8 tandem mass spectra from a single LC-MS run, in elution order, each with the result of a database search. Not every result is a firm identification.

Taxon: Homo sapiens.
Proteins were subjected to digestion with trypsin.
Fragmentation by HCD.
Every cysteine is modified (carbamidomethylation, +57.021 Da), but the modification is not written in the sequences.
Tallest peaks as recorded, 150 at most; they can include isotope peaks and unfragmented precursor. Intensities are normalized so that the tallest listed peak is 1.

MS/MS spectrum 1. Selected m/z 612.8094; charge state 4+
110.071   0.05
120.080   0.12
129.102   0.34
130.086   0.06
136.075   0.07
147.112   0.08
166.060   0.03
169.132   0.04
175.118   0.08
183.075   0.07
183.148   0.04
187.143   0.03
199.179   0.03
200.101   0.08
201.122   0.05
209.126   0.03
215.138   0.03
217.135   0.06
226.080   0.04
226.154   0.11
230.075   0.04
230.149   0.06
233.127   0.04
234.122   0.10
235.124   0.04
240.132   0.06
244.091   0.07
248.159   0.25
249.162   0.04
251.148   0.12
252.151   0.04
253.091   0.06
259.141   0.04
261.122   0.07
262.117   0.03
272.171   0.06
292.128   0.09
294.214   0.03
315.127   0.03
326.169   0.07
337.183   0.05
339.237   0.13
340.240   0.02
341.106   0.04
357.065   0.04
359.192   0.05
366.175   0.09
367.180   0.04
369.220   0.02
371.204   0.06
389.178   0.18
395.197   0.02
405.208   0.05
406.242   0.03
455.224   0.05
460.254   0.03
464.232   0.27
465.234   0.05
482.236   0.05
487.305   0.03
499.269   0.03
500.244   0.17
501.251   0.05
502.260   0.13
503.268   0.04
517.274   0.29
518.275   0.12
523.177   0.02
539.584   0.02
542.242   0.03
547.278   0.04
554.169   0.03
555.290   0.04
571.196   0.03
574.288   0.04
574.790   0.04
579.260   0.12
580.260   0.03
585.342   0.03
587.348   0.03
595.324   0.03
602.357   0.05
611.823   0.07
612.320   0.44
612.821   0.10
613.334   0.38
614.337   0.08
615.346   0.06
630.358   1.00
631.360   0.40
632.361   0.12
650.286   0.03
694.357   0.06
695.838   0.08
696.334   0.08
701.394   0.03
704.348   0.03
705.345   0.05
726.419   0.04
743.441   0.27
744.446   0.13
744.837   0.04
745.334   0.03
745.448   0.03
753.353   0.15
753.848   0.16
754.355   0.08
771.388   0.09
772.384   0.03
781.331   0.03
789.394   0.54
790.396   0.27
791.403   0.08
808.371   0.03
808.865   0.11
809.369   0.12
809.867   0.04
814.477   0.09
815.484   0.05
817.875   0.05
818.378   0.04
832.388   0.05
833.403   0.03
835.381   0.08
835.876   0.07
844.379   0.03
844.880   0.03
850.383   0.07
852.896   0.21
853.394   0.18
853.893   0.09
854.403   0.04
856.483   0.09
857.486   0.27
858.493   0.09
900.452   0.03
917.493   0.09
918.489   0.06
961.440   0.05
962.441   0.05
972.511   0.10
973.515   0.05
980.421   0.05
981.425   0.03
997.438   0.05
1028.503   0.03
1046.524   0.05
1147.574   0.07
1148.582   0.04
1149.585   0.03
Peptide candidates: {"KPYQLIAQDNETEKPIDSETK with an M+1 precursor": "90%"}
Species: Homo sapiens
Residues whose order the peaks leave open: K1-P2, Y3-Q4, N10-E11, P15-I16, S18-E19
Interpreted peaks:
630.358: b5
789.394: y7
631.360: b5 iso1
129.102: y1-H2O
517.274: b4
464.232: y4
743.441: b6
790.396: y7 iso1
248.159: y2
852.896: y15 2+
853.394: y15 2+ iso1
389.178: int PYQ
500.244: b4-NH3
753.848: y13 2+ iso1
753.353: y13 2+
502.260: int PYQL
339.237: int KPI
744.446: b6 iso1
809.369: y14-NH3 2+ iso1
632.361: b5 iso2
579.260: y5
518.275: b4 iso1
808.865: y14-NH3 2+
226.154: b2
853.893: y15 2+ iso2
814.477: b7
771.388: y7-H2O
292.128: int YQ
917.493: y8
695.838: y12 2+
791.403: y7 iso2
696.334: y12 2+ iso1
200.101: int AQ
147.112: y1
754.355: y13 2+ iso2
1147.574: y10
136.075: imm. Y
326.169: int PID
244.091: int QD
261.122: int PY
918.489: y8 iso1
371.204: b3-H2O
130.086: y1-NH3
615.346: int PYQLI
230.149: y2-H2O
501.251: b4-NH3 iso1
359.192: y3-H2O
1046.524: y9
405.208: int YQL
465.234: y4 iso1
815.484: b7 iso1
744.837: y13-NH3 2+
809.867: y14-NH3 2+ iso2
503.268: int PYQL iso1
574.288: y10 2+
233.127: int PY-CO
230.075: int DN
249.162: y2 iso1
726.419: b6-NH3
574.790: y10 2+ iso1
1148.582: y10 iso1
259.141: b4 2+
209.126: b2-NH3
580.260: y5 iso1
844.379: y15-NH3 2+
808.371: y14-H2O 2+
315.127: int AQD
745.334: y13-NH3 2+ iso1
542.242: int PIDSE
1149.585: y10 iso2
844.880: y15-NH3 2+ iso1
745.448: b6 iso2
340.240: int KPI iso1
395.197: y7 2+

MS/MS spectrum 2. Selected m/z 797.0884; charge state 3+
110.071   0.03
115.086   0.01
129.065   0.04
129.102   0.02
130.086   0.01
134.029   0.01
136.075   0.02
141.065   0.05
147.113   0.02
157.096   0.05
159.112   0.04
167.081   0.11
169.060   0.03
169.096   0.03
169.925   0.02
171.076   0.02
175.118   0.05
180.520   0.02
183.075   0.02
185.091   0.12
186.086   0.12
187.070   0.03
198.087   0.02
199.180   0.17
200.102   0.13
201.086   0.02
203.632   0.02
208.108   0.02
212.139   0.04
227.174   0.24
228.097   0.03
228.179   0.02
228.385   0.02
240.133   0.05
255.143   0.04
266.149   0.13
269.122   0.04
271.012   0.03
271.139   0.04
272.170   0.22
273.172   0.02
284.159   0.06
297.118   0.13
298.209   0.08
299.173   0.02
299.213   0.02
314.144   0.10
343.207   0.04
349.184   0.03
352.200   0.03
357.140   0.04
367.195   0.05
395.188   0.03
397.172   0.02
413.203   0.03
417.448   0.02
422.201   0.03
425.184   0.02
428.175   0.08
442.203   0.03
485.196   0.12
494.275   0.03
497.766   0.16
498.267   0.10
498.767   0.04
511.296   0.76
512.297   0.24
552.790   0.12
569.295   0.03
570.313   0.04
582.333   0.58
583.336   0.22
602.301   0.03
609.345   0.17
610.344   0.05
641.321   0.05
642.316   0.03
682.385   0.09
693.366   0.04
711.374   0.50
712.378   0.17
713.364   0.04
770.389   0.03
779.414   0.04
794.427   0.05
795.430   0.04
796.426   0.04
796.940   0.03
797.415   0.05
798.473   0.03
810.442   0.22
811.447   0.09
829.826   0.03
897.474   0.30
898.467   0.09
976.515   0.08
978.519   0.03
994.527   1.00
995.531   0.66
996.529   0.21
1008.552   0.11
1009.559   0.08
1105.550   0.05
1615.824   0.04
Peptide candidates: {"ILAAQGQLSAQGGAQPSVEAPAAPR with an M+1 precursor": "90%"}
Species: Homo sapiens
Residues whose order the peaks leave open: A4-Q7, L8-Q15, P21-A22
Interpreted peaks:
994.527: y10
511.296: y5
995.531: y10 iso1
582.333: y6
711.374: y7
897.474: y9
227.174: b2
512.297: y5 iso1
272.170: y2
583.336: y6 iso1
810.442: y8
996.529: y10 iso2
199.180: a2
712.378: y7 iso1
497.766: y10 2+
266.149: int PSV-H2O
200.102: int AQ
186.086: int QG
185.091: int PS
552.790: y11-H2O 2+
167.081: int PS-H2O
314.144: int QGQ
498.267: y10 2+ iso1
811.447: y8 iso1
682.385: b7
298.209: b3
976.515: y10-H2O
284.159: int PSV
175.118: y1
157.096: int PS-CO
1105.550: y11-NH3
240.133: int APA
693.366: y7-H2O
343.207: y3
255.143: y2-NH3
129.065: int GA
271.139: int AAQ
498.767: y10 2+ iso2
494.275: y5-NH3
413.203: int PSVE
169.096: int AP
273.172: y2 iso1
183.075: int EA-H2O
201.086: int EA
228.179: b2 iso1
299.213: b3 iso1

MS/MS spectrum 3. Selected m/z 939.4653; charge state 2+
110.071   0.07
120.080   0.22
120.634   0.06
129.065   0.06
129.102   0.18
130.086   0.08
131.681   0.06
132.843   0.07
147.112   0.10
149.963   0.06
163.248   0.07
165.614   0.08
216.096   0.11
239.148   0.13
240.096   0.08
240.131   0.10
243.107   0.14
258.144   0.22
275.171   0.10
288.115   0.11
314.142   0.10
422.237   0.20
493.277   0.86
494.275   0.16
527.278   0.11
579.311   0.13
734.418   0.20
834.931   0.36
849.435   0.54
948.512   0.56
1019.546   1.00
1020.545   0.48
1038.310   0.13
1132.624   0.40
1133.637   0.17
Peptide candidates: {"TGESQNQLAVDQIAFQK with an M+1 precursor": "75%", "TGESQ[Deamidated]NQLAVDQIAFQK": "5%", "TGESQN[Deamidated]QLAVDQIAFQK": "5%", "something unlisted": "15%"}
Species: Homo sapiens
Interpreted peaks (best match):
1019.546: y9
493.277: y4
948.512: y8
849.435: y7
1020.545: y9 iso1
1132.624: y10
258.144: y2-NH3
120.080: imm. F
734.418: y6
422.237: y3
129.102: y1-H2O
243.107: int QN
288.115: b3
216.096: int SQ
147.112: y1
275.171: y2
130.086: y1-NH3

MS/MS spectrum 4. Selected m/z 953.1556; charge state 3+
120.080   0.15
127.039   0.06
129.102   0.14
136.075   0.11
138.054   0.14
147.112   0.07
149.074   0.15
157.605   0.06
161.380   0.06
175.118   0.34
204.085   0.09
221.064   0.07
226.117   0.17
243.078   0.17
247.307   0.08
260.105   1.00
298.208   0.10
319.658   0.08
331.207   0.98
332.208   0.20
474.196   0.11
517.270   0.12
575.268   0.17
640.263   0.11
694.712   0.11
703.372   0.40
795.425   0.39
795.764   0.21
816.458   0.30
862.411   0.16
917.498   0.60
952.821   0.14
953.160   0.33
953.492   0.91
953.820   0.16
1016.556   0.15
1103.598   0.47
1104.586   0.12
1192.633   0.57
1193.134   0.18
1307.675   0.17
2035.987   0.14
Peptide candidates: {"MQVDPQKYKGIFN[Deamidated]GFSVTLKEDGVR": "75%", "MQVDPQKYKGIFNGFSVTLKEDGVR with an M+1 precursor": "10%", "MQVDPQ[Deamidated]KYKGIFNGFSVTLKEDGVR": "5%"}
Species: Homo sapiens
Interpreted peaks (best match):
260.105: b2
331.207: y3
917.498: y8
1192.633: y21 2+
1103.598: y10
703.372: y6
175.118: y1
816.458: y7
332.208: y3 iso1
1193.134: y21 2+ iso1
226.117: int PQ
575.268: y5
1307.675: y12
243.078: b2-NH3
120.080: imm. F
1016.556: y9
517.270: int PQKY
136.075: imm. Y
474.196: b4

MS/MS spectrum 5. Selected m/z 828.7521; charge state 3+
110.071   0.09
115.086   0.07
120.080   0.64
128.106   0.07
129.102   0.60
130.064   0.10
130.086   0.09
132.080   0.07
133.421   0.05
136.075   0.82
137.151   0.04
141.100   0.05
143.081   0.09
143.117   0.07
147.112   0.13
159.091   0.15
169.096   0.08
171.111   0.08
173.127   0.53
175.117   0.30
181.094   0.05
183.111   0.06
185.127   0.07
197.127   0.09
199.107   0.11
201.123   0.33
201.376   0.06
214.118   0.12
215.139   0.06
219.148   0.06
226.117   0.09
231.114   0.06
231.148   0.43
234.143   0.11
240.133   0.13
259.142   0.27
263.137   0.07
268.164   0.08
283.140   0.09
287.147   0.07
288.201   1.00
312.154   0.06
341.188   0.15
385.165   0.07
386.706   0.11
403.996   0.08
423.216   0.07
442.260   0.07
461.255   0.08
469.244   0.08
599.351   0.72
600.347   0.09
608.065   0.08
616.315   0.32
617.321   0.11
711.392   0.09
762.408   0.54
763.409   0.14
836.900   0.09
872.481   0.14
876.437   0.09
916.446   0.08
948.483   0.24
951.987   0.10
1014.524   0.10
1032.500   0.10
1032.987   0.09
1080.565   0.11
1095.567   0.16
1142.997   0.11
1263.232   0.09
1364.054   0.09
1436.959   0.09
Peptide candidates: {"EKLDQLKQEFEFWYPVDLR with an M+1 precursor": "85%", "something unlisted": "15%"}
Species: Homo sapiens
Residues whose order the peaks leave open: E1-E11, P15-D17
Interpreted peaks:
288.201: y2
136.075: imm. Y
599.351: y5
120.080: imm. F
762.408: y6
175.117: y1
948.483: y7
1095.567: y8
159.091: imm. W
763.409: y6 iso1
240.133: b2-H2O
1032.500: b16-NH3 2+
197.127: int PV
312.154: int PVD

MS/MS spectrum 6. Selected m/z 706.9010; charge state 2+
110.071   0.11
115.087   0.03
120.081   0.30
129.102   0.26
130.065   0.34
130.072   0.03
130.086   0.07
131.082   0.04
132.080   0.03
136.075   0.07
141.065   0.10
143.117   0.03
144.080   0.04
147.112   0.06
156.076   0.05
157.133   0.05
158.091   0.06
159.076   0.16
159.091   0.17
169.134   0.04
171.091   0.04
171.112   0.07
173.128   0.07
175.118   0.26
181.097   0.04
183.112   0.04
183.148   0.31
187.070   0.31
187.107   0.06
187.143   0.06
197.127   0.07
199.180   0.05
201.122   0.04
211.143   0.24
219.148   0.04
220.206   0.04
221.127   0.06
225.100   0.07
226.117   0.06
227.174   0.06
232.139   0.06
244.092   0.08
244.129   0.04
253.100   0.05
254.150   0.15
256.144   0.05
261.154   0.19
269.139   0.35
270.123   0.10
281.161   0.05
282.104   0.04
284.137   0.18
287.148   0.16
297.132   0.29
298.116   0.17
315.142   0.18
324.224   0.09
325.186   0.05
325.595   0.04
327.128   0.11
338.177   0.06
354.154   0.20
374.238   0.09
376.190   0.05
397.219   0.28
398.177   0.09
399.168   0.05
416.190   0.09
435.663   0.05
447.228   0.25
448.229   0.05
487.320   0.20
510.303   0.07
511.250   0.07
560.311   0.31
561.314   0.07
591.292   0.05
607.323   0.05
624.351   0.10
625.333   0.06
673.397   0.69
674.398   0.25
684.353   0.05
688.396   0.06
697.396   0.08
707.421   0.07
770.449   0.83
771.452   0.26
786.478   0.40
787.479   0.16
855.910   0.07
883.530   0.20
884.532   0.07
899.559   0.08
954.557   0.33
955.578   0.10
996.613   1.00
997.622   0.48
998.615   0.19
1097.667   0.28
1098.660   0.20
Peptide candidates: {"QWTPLIILANSR with an M+1 precursor": "90%"}
Species: Homo sapiens
Residues whose order the peaks leave open: Q1-W2, N10-S11
Interpreted peaks:
996.613: y9
673.397: y6
997.622: y9 iso1
786.478: y7
560.311: y5
297.132: b2-H2O
1097.667: y10
175.118: y1
447.228: y4
674.398: y6 iso1
315.142: b2
298.116: b2-NH3
159.091: imm. W
787.479: y7 iso1
287.148: a2
416.190: b3
398.177: b3-H2O
324.224: int PLI
899.559: y8
697.396: parent-H2O 2+
561.314: y5 iso1
158.091: y1-NH3
448.229: y4 iso1
399.168: b3-NH3
376.190: y3

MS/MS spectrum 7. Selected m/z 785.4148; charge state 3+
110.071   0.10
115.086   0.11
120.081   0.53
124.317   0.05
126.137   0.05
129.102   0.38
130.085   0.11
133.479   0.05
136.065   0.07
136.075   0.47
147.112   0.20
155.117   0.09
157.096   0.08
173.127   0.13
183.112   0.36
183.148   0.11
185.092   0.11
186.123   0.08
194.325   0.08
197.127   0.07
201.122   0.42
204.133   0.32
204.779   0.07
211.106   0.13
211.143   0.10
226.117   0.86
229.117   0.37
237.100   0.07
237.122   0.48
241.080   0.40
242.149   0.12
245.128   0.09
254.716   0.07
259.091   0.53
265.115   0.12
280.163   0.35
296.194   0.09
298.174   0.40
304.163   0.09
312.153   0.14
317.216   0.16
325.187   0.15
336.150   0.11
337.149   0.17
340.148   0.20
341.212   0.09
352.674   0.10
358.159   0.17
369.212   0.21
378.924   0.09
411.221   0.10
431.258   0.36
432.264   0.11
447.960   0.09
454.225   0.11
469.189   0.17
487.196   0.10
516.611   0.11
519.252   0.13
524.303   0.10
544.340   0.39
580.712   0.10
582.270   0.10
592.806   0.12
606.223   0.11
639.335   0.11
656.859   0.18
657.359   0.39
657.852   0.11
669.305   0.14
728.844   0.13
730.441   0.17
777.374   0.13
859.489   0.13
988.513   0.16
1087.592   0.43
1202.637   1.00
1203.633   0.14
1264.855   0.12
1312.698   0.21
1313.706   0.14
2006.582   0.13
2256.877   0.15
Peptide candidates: {"EVEEISLLQPQVEESVLNLGK with an M+1 precursor": "80%", "EVEEISLLQ[Deamidated]PQVEESVLNLGK": "5%"}
Species: Homo sapiens
Interpreted peaks (best match):
1087.592: y10
201.122: a2
544.340: y5
657.359: y12 2+ iso1
129.102: y1-H2O
229.117: b2
431.258: y4
204.133: y2
1312.698: y12
340.148: b3-H2O
147.112: y1
656.859: y12 2+
358.159: b3
469.189: b4-H2O
730.441: y7
317.216: y3
325.187: int PQV
1313.706: y12 iso1
669.305: b6-H2O
211.106: b2-H2O
859.489: y8
130.085: y1-NH3
432.264: y4 iso1
454.225: int PQVE
487.196: b4
582.270: b5-H2O
186.123: y2-H2O

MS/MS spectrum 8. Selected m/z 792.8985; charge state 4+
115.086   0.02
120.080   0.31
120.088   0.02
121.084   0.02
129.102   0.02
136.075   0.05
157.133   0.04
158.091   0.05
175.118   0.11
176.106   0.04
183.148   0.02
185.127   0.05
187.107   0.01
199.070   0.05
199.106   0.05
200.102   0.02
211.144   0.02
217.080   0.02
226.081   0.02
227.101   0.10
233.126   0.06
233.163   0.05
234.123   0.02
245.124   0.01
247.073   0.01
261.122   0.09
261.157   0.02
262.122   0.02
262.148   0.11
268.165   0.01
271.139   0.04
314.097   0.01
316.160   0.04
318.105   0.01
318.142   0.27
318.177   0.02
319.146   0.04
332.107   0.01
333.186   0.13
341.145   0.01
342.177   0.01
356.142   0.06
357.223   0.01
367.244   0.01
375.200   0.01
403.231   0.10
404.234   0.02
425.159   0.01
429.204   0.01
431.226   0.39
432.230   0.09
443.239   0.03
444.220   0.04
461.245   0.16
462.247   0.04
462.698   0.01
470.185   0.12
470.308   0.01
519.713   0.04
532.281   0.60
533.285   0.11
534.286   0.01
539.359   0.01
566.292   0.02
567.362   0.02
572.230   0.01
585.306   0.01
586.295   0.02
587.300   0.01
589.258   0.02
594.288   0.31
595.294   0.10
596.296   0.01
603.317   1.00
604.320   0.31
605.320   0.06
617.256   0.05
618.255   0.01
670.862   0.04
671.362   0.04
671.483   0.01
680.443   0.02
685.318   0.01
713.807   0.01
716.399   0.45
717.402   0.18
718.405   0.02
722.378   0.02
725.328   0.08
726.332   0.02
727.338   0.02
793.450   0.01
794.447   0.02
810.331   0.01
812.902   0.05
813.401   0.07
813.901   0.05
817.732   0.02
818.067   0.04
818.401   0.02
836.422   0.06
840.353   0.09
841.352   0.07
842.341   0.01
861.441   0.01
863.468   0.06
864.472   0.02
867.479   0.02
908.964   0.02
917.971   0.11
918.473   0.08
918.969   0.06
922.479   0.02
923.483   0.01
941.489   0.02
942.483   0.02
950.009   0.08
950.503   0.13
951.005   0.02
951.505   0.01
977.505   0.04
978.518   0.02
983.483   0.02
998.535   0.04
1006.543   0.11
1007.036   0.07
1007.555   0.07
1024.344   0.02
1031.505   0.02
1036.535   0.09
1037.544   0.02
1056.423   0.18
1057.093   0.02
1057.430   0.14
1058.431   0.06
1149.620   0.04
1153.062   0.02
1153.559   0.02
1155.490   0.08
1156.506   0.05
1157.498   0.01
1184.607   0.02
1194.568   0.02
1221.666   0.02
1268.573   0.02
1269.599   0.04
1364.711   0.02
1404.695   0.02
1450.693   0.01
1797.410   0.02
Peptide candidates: {"[Acetyl]-YGGIYMDTDVISIRPIPEENFLAAQASR": "90%"}
Species: Homo sapiens
Residues whose order the peaks leave open: Y1-D7, T8-V10, S12-E19
Interpreted peaks:
603.317: y6
532.281: y5
716.399: y7
120.080: imm. F
604.320: y6 iso1
717.402: y7 iso1
461.245: y4
333.186: y3
950.503: y17 2+ iso1
470.185: int PEEN
262.148: y2
533.285: y5 iso1
1006.543: y18 2+
175.118: y1
227.101: int PE
403.231: int FLAA
950.009: y17 2+
1007.036: y18 2+ iso1
863.468: y8
356.142: int PEE
605.320: y6 iso2
199.070: int DT-H2O
233.163: int FL-CO
185.127: int LA
136.075: imm. Y
199.106: int PE-CO
158.091: y1-NH3
617.256: int PEENF
671.362: y18 3+
316.160: y3-NH3
444.220: y4-NH3
977.505: y9
271.139: int AAQ
462.247: y4 iso1
157.133: int LA-CO
443.239: y4-H2O
183.148: int PI-CO
200.102: int AQ
864.472: y8 iso1
404.234: int FLAA iso1
586.295: y6-NH3
951.005: y17 2+ iso2
941.489: y17-NH3 2+
718.405: y7 iso2
261.157: int FL
121.084: imm. F iso1
217.080: int DT
211.144: int PI
247.073: int MD
314.097: int DTD-H2O
585.306: y6-H2O
587.300: y6-NH3 iso1
245.124: y2-NH3
842.341: b7
618.255: int PEENF iso1
342.177: int AAQA
332.107: int DTD
534.286: y5 iso2
470.308: int ISIR
357.223: int SIR
951.505: y17 2+ iso3
375.200: int NFL
367.244: int IRP